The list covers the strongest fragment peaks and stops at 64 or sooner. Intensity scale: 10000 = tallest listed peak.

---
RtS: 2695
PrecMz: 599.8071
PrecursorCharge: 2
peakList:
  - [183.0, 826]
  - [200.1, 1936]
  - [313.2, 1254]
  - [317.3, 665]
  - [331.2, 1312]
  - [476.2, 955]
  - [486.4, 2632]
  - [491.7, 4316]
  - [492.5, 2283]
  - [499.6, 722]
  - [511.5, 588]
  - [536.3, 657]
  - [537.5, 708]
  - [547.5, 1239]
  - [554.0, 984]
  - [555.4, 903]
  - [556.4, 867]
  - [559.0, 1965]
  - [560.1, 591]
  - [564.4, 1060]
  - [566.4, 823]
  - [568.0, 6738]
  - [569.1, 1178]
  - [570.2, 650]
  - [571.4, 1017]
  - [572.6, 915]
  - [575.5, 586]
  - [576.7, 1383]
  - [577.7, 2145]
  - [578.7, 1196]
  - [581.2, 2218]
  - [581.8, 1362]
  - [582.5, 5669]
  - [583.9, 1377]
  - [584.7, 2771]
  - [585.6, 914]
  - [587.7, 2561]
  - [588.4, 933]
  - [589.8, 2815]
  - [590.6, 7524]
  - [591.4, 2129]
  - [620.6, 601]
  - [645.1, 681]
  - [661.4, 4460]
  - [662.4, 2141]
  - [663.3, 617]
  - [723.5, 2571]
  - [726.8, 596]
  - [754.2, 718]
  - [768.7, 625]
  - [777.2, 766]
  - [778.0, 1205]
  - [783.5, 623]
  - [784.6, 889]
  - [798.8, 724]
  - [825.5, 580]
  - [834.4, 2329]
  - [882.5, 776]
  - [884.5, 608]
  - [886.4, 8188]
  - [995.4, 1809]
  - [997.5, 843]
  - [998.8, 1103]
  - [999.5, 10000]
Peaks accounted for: 317.3 [y3]; 723.5 [y6]; 886.4 [y7]; 999.5 [y8]; 564.4 [y9++]; 200.1 [b2]; 313.2 [b3]; 476.2 [b4]; 754.2 [b6]; 882.5 [b7]; 995.4 [b8]; 183.0 [b2-NH3]; 590.6 [precursor-H2O++]
Sequence: AQLYDYQIGK
Reliability: 99%
Close rivals: none
Calculated mass: 1197.6030 Da
Bonds covered: 7 of 9
Order not fixed by the main ion series: D5-Y6, G9-K10

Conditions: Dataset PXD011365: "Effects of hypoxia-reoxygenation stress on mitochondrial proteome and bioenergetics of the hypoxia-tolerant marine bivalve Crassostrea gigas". Derived from Magallana gigas. Sample details: material: gill mitochondria. The digestion used trypsin. Spectra were acquired by CID fragmentation. MS2 resolution: low (0.5 m/z tolerance).